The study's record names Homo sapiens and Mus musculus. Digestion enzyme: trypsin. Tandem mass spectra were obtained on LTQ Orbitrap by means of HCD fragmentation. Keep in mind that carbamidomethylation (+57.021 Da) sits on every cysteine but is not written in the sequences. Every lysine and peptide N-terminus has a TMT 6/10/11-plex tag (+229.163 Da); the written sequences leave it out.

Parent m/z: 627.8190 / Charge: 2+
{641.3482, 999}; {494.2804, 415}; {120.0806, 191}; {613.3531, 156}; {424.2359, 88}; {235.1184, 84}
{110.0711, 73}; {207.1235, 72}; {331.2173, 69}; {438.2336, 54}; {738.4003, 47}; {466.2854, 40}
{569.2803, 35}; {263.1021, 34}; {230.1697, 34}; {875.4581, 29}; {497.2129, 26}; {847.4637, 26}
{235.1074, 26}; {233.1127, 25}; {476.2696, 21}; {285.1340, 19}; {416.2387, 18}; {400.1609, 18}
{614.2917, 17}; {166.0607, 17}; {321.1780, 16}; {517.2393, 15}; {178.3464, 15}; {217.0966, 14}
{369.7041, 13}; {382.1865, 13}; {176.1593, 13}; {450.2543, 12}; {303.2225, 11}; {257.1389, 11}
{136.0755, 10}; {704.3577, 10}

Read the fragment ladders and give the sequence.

From precursor m/z 627.8190 and charge 2+, the neutral mass comes to 1253.623 Da.

From a start of water plus a proton (19.018), the y ions read from the C-terminal end:
y2 233.1127: +214.0949 = a mass that would fit D + V
y4 517.2393: +284.1266 = a mass that would fit F + H
y5 614.2917: +97.0524 = P
Taking the last y ion from MH+ leaves 640.34 = a gap (residues unknown)

Reading the b ions from the N-terminus, with a proton (1.007) as the start:
b1 331.2173: +330.2100 = T with the terminal +229.16
b2 494.2804: +163.0631 = Y
b3 641.3482: +147.0678 = F
b4 738.4003: +97.0521 = P
b5 875.4581: +137.0578 = H
From the end of the b ladder to the whole peptide (MH+, less water): 361.16 = a gap (residues unknown)

b 875.4581 plus y 233.1127 differs from the neutral mass plus two protons by 147.07 = F

These steps get as far as TYFPHF(214.0949 Da), leaving the gaps open.

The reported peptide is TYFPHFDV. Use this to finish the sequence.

214.0949 Da is DV, whose residues add up to 214.095.
Total: 1253.628 Da calculated, 1253.623 Da from the precursor.

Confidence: firm
Peak identities: [(110.0711, "imm H"), (120.0806, "imm F"), (136.0755, "imm Y"), (207.1235, "PH-CO internal"), (230.1697, "whole tag"), (233.1127, "y2"), (235.1074, "FD-CO internal"), (235.1184, "PH internal"), (257.1389, "HF-CO internal"), (263.1021, "FD internal"), (285.1340, "HF internal"), (303.2225, "a1"), (331.2173, "b1"), (382.1865, "FPH internal"), (400.1609, "HFD internal"), (438.2336, "b5²⁺"), (466.2854, "a2"), (476.2696, "b2-H2O"), (494.2804, "b2"), (497.2129, "PHFD internal"), (517.2393, "y4"), (569.2803, "b7²⁺"), (613.3531, "a3"), (614.2917, "y5"), (641.3482, "b3"), (738.4003, "b4"), (847.4637, "a5"), (875.4581, "b5")]